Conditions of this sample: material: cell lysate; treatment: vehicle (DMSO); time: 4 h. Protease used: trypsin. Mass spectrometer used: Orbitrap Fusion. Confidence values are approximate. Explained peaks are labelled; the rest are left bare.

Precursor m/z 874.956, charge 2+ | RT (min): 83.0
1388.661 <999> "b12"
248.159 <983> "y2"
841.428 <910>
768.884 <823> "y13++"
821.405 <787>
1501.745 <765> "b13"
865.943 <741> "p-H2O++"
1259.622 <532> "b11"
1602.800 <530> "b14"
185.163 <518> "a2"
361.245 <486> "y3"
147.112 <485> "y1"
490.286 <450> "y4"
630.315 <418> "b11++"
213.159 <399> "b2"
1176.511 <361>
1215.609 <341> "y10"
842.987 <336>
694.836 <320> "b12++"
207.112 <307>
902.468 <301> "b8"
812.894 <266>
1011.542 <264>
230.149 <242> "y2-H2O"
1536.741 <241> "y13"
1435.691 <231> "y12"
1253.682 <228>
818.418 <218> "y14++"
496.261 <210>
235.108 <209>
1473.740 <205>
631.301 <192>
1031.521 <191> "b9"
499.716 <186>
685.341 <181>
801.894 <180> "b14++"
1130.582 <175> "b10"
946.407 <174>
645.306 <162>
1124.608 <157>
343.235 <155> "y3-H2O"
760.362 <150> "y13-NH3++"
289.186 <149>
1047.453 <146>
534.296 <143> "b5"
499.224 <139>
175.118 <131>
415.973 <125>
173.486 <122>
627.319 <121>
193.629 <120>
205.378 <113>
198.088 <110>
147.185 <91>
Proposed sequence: IVTGYPRDEVEELTK (prob. 0.99)
Chemical formula: C77H125N19O27 | Bond coverage: 11 of 14 | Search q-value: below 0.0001 | Precursor neutral mass: 1747.897 Da | Stretches of unproven order: G4-Y5, P6-D8